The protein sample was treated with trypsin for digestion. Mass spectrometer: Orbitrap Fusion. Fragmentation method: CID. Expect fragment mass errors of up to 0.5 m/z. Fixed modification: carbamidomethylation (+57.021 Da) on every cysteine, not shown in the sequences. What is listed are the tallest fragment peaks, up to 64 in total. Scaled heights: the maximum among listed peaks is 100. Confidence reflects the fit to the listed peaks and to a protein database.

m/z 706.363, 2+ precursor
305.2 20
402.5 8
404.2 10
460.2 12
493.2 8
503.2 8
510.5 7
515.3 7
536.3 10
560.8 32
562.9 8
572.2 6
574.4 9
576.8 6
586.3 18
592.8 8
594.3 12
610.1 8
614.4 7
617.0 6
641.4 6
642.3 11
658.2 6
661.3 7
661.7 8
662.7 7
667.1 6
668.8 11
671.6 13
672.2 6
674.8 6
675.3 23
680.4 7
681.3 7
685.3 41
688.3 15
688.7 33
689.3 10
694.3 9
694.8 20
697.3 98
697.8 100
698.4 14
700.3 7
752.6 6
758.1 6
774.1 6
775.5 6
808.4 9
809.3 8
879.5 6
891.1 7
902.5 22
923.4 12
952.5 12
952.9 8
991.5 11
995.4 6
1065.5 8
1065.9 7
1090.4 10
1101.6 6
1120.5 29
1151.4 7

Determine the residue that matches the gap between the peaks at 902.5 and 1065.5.
The distance between the peaks is 163.0, which fits the residue mass of tyrosine (Y), 163.1.

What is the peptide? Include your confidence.
QSMYTVQAVVSAK 0.99

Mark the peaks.
305.2 (y3+) | 404.2 (y4+) | 493.2 (b4-NH3+) | 503.2 (y5+) | 574.4 (y6+) | 594.3 (b5-NH3+) | 642.3 (y12++) | 685.3 (y7-NH3+) | 697.8 (prec-H2O++) | 902.5 (y9+) | 991.5 (b9-NH3+) | 1065.5 (y10+)